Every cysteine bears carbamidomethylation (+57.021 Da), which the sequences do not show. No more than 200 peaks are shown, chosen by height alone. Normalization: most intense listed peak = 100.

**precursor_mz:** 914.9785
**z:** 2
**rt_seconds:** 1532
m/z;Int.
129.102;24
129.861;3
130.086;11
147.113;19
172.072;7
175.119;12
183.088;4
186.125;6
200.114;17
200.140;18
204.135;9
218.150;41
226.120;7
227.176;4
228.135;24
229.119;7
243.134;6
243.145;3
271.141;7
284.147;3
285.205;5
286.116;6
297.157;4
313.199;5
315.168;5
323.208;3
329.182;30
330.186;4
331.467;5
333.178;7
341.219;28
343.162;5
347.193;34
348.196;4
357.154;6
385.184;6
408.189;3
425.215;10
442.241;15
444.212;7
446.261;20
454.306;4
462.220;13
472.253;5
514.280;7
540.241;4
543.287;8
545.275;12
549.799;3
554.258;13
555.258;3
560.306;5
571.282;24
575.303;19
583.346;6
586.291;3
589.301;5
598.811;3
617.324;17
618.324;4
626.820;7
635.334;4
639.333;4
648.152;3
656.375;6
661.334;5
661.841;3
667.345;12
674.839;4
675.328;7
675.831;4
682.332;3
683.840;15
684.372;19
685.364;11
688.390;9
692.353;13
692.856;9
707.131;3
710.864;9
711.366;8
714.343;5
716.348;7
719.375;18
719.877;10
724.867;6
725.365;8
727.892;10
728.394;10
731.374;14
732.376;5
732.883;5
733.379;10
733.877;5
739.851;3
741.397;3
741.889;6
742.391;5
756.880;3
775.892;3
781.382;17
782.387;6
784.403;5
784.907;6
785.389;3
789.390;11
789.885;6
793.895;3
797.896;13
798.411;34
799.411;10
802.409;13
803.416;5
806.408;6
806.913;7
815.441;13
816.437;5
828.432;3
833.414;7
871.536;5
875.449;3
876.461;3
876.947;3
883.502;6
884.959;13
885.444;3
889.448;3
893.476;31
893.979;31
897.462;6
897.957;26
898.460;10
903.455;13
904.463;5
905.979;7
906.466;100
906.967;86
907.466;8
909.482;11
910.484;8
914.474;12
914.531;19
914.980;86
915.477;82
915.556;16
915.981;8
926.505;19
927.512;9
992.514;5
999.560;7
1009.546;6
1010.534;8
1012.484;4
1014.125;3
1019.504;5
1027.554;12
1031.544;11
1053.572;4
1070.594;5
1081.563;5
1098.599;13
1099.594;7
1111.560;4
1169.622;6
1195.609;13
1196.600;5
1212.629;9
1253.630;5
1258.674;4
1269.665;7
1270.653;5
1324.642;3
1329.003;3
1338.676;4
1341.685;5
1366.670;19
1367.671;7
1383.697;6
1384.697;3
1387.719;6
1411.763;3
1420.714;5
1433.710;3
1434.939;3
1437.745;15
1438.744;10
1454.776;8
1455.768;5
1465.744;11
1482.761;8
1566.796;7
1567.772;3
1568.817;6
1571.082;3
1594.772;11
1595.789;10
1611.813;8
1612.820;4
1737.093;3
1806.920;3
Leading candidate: (carb)-RIEELNKTANGNVEAK
Certainty: 99%
Elemental formula: C75H129N25O28 | Theoretical neutral mass: 1827.9439 Da | Precursor error: -0.8 ppm | Matched intensity: 66% | Bond coverage: 15 of 15 | Observed mass: 1827.942 Da
Peak annotations: y1-18 (129.102), y1-17 (130.086), y1 (147.113), internal NG (172.072), b1 (200.114), y2-18 (200.140), y2 (218.150), internal LN (228.135), internal VE (229.119), internal IE (243.134), internal NK (243.145), internal GNV (271.141), a2 (285.205), internal NGN (286.116), b2 (313.199), y3-18 (329.182), y3-18+i (330.186), internal NVE (343.162), y3 (347.193), y3+i (348.196), internal ANGN (357.154), internal NGNV (385.184), b3-17 (425.215), b3 (442.241), y4 (446.261), b8^2 (514.280), a4 (543.287), b9^2 (549.799), b4-17 (554.258), b4-17+i (555.258), y5 (560.306), b4 (571.282), y6 (617.324), y6+i (618.324), b11-17^2 (626.820), b11^2 (635.334), a5 (656.375), b5-17 (667.345), b12-17^2 (683.840), b5 (684.372), y13-18^2 (685.364), b12^2 (692.353), b12^2+i (692.856), y7-17 (714.343), y7 (731.374), y7+i (732.376), b13-17^2 (733.379), b13-17^2+i (733.877), b13^2 (741.889), b13^2+i (742.391), b6-17 (781.382), b6-17+i (782.387), y8-18 (784.403), b14-17^2 (797.896), b6 (798.411), b6+i (799.411), y8 (802.409), y8+i (803.416), b14^2 (806.408), b14^2+i (806.913), b15-17^2 (833.414), y9-18 (885.444), y9 (903.455), y9+i (904.463), precursor-18^2 (905.979), precursor-17^2 (906.466), precursor-17^2+i (906.967), precursor-17^2+2i (907.466), b7-17 (909.482), b7-17+i (910.484), precursor^2 (914.980), precursor^2+i (915.477), precursor^2+2i (915.981), b7 (926.505), b7+i (927.512), a8 (999.560), b8-18 (1009.546), b8-17 (1010.534), b8 (1027.554), y10 (1031.544), a9 (1070.594), b9-17 (1081.563), b9 (1098.599), b9+i (1099.594), b10-17 (1195.609), b10 (1212.629), y12 (1258.674), b11 (1269.665), b12-17 (1366.670), b12-17+i (1367.671), b12 (1383.697), b12+i (1384.697), y13 (1387.719), a13 (1454.776), a13+i (1455.768), b13-17 (1465.744), b13 (1482.761), b14-17 (1594.772), b14-17+i (1595.789), b14 (1611.813), b14+i (1612.820)

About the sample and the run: Sample from Homo sapiens. The sample: clinical group: histologically normal; time: adult; material: natural killer cells; extract: basic reversed-phase peptide fractionation; method: basic reversed-phase fractionation, LTQ Orbitrap Elite; fraction: 20. For digestion, trypsin was used. Fragmentation mode: HCD.